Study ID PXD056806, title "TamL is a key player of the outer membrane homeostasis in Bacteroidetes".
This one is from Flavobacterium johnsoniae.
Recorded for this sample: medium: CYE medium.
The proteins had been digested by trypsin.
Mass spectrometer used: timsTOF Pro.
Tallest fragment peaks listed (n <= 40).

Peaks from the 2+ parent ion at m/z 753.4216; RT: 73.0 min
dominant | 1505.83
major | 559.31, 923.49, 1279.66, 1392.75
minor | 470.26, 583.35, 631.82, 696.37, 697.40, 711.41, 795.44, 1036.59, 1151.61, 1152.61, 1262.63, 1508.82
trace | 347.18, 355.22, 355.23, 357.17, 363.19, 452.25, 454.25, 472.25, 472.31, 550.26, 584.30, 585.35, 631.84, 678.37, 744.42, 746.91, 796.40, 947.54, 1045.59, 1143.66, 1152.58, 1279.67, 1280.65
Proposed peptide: ILQDIQVHPVTDK (confidence 0.99)
Modifications: none
Chemical formula: C67H112N18O21
Theoretical neutral mass: 1504.8249 Da
Error: +2.5 ppm
Protein: Large ribosomal subunit protein bL25 (rplY, A5FKV4)
Measured neutral mass: 1504.829 Da
Termini: one end was not made by the enzyme
Labelled peaks:
ion	m/z
y3 +TDK	363.19
y5 +PV	559.31
y6 +H	696.37
y7 +V	795.44
y8 +Q	923.49
y9 +I	1036.59
y10 +D	1151.61
y11 +Q	1279.66
y12 +L	1392.75
b3 +ILQ	355.23
b4 +D	470.26
b5 +I	583.35
b6 +Q	711.41
b8 +VH	947.54
b10 +PV	1143.66
y6-18	678.37
y11-17	1262.63
y11-17^2+	631.82
b4-18	452.25
prec-18^2+	744.42
prec	1505.83
y10 iso1	1152.61